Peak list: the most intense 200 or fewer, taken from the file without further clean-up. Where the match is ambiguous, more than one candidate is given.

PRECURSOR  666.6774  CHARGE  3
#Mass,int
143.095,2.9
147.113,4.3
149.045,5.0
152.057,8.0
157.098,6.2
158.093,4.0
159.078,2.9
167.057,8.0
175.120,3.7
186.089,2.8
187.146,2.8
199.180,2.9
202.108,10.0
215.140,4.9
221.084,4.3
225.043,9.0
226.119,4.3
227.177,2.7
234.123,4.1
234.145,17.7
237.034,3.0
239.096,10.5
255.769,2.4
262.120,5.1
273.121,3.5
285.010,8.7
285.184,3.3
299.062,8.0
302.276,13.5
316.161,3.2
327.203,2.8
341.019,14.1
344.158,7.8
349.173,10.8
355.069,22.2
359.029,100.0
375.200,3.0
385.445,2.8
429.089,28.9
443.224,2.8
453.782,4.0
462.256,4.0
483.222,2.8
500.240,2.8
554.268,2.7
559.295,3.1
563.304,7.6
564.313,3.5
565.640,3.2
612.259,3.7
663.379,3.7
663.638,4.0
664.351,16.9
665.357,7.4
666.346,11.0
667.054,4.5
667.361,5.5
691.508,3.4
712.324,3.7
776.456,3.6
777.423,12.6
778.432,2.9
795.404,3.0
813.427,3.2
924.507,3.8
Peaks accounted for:
mz,ion
147.113,y1
234.145,y2
349.173,y3
462.256,y4
563.304,y5
664.351,y6
924.507,y8
157.098,b2
226.119,b3-H2O
483.222,b6-NH3
795.404,b9-H2O
273.121,int. SAN
344.158,int. SANA
665.357,y6 M+1
Peptide: GVSANAIEAFNFLTTLN(+0.98)SK 99%
Theoretical neutral mass: 1997.0106 Da
Error: -0.1 ppm
Cleavages seen: 8 of 18
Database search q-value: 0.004
Precursor neutral mass: 1997.010 Da
Order not shown by the fragments: G1-V2, S3-N11, F12-L13

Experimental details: The sample originates from Ectocarpus siliculosus. Enzymatic digestion was performed using trypsin. The measurements used Q Exactive HF-X as the mass spectrometer and HCD for fragmentation.